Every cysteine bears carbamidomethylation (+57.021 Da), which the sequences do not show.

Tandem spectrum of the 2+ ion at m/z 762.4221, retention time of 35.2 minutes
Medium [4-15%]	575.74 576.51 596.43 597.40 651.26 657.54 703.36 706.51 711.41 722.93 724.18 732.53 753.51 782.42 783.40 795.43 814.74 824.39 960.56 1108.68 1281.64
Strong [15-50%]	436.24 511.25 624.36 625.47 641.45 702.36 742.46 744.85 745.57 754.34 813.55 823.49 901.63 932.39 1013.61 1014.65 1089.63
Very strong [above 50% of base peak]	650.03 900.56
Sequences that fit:
- LPYHLSAPTQAVAR (prob. 99%)
Theoretical neutral mass: 1522.8256 Da
Mass error: +2.6 ppm
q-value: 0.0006
Source protein: Histidinol-phosphate aminotransferase (hisC, U1F2A1)
Location: 263-276
Species: Cutibacterium granulosum
Order taken from the database: L1-P2, Y3-H4, P8-Q10, A11-R14
Peak identities: [(511.25, "b4"), (596.43, "a5"), (624.36, "b5"), (657.54, "y12^2"), (711.41, "b6"), (742.46, "y7"), (753.51, "prec-H2O^2"), (782.42, "b7"), (783.40, "b7 iso1"), (795.43, "y8-H2O"), (813.55, "y8"), (814.74, "y8 iso1"), (900.56, "y9"), (901.63, "y9 iso1"), (1013.61, "y10"), (1108.68, "b10")]

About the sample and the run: The sample was prepared from Cutibacterium granulosum DSM 20700. The peptides result from digestion with trypsin. The mass spectrometer used was Orbitrap Fusion Lumos, with CID as the fragmentation method. Fragment m/z values are accurate only to about 0.5.